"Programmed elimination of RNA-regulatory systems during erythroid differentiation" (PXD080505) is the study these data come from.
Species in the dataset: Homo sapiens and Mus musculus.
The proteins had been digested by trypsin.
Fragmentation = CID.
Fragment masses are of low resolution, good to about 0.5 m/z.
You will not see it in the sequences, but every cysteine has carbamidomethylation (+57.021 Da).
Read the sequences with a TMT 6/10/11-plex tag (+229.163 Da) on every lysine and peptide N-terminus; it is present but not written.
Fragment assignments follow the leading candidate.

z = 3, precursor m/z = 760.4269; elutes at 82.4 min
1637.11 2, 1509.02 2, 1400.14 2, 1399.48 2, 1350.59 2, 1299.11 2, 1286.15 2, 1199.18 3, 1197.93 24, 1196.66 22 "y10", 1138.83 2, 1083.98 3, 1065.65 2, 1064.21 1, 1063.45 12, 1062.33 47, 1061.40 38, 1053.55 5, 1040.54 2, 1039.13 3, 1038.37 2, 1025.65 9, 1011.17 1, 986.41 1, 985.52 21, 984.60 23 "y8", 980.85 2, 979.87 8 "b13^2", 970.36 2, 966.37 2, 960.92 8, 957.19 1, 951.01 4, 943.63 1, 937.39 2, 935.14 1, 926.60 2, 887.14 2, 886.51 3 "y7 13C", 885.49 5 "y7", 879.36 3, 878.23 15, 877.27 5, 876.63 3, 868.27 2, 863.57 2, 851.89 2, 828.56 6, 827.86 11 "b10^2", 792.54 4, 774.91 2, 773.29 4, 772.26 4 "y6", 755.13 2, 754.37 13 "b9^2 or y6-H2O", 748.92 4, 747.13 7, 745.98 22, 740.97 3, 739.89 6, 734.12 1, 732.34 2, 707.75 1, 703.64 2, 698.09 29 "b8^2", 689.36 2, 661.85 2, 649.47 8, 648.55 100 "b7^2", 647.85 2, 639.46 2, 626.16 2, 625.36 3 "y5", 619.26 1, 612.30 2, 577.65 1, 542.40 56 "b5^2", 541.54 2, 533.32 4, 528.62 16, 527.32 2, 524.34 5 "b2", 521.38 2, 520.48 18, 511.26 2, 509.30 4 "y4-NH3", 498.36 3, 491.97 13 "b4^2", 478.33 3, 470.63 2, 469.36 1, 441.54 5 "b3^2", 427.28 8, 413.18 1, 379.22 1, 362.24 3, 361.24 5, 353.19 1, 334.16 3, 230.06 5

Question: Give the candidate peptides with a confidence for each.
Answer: MYKTTPDVIFVFGFR - very high

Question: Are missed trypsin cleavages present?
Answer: 1 missed, following K3.

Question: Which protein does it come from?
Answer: Small ribosomal subunit protein eS24 (RPS24, P62847, Homo sapiens), residues 47 to 61.